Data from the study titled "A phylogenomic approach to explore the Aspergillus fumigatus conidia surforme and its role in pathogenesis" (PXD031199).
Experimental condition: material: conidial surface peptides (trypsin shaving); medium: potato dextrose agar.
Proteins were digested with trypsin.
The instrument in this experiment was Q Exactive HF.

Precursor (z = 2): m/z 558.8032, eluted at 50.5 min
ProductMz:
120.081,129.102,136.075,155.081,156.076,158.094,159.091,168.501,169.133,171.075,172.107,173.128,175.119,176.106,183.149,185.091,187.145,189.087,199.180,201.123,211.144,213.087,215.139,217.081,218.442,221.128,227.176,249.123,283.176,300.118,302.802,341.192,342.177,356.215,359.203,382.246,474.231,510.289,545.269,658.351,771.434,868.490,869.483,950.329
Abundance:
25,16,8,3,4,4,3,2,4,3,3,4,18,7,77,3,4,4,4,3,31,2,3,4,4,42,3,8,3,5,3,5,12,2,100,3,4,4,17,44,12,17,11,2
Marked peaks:
175.119 → y_1
359.203 → y_3
474.231 → y_4
545.269 → y_5
658.351 → y_6
771.434 → y_7
868.490 → y_8
249.123 → b_2
158.094 → y_1-NH3
341.192 → y_3-H2O
342.177 → y_3-NH3
221.128 → a_2
183.149 → int(PI-CO)
185.091 → int(PS)
199.180 → int(II-CO)
211.144 → int(PI)
213.087 → int(DP)
227.176 → int(II)
300.118 → int(DPS)
510.289 → int(PIIAD)
120.081 → imm. F
Call: TFPIIADPSR
P(correct): 99%
Other candidates: none close
Mods: none; Monoisotopic mass: 1115.5975 Da; Precursor error: -5.1 ppm; Matched intensity: 81%; Bonds covered: 7 of 9; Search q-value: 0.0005; Specificity: one end was not made by the enzyme; Stretches of unproven order: T1-F2, P8-S9